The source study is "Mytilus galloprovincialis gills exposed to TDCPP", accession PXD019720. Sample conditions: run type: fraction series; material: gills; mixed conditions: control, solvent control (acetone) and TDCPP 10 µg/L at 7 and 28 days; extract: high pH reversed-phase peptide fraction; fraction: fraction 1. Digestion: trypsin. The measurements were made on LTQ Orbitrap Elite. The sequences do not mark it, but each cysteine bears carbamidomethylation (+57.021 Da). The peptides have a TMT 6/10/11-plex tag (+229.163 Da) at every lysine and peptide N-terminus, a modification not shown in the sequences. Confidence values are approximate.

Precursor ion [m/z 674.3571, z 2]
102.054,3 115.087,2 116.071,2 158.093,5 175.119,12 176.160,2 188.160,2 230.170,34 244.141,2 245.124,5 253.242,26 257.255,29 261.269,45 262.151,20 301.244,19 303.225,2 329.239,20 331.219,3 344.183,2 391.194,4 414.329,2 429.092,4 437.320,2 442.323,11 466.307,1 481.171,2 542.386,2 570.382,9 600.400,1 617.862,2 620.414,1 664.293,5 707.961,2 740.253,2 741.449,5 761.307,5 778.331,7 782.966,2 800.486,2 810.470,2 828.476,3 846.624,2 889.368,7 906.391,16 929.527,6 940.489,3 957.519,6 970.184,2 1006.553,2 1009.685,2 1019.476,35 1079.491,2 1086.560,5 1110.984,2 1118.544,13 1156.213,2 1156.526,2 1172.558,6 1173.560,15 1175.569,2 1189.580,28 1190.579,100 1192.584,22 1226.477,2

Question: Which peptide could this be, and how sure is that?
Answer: VIQNGSEESR - 0.99

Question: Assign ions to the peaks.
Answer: 102.054 E immonium; 158.093 y1-NH3; 175.119 y1; 230.170 intact tag; 244.141 y2-H2O; 245.124 y2-NH3; 262.151 y2; 301.244 a1; 329.239 b1; 391.194 y3; 414.329 a2; 442.323 b2; 542.386 a3; 570.382 b3; 664.293 y6; 741.449 b5; 761.307 y7-NH3; 778.331 y7; 800.486 a6; 810.470 b6-H2O; 828.476 b6; 889.368 y8-NH3; 906.391 y8; 929.527 a7; 940.489 b7-NH3; 957.519 b7; 1019.476 y9; 1086.560 b8